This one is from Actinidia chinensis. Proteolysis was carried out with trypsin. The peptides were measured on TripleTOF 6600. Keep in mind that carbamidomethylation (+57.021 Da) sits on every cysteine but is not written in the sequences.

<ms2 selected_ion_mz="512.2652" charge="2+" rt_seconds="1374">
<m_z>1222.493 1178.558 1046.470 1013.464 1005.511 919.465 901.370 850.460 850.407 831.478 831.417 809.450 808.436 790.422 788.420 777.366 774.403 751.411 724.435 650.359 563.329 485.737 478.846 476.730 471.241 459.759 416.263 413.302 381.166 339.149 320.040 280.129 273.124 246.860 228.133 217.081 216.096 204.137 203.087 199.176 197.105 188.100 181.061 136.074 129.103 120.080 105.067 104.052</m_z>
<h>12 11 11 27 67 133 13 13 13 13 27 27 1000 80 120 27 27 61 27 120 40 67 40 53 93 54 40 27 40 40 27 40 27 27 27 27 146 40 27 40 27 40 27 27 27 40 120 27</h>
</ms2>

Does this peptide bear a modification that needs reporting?
No.

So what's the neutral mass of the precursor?
It comes to 1022.516 Da, via (m/z − 1.00728) × 2.

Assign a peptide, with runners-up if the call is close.
SQGTSFLQR [0.99]

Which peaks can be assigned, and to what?
y7 808.436; b2 216.096; y8-NH3 919.465; y5 650.359; y7-H2O 790.422; y6 751.411; immonium F 120.080; a2 188.100; y3 416.263; y4 563.329; b3 273.124

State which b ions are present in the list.
b2 and b3.

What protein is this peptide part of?
Type I inositol polyphosphate 5-phosphatase (CEY00_Acc00370, A0A2R6S0H0), residues 397 to 405.